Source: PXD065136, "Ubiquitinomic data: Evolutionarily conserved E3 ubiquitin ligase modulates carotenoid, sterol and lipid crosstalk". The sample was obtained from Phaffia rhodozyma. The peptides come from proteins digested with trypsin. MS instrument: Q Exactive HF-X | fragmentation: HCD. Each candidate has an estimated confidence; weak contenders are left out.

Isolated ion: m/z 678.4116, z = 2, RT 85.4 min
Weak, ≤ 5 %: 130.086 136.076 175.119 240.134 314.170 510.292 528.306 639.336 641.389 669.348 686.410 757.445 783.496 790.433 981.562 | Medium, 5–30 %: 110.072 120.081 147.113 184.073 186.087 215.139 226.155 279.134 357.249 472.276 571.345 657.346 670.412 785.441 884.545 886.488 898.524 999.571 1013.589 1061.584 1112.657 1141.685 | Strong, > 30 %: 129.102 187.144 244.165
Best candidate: TLKETLAELIPK
Match probability: 99%
Monoisotopic mass: 1354.8072 Da
Precursor error: +1.1 ppm
Backbone bonds with an ion: 10 of 11
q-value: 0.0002
Observed mass: 1354.809 Da
Order not fixed by the main ion series: T1-L2
Peak annotations:
ion	m/z
y1	147.113
y2	244.165
y3	357.249
y6	670.412
y7	783.496
y8	884.545
y9	1013.589
y10	1141.685
y10(2+)	571.345
b2	215.139
b4	472.276
b6	686.410
b7	757.445
b8	886.488
b9	999.571
b10	1112.657
y1-H2O	129.102
y1-NH3	130.086
y2-H2O	226.155
b9-H2O	981.562
a2	187.144
int LAE	314.170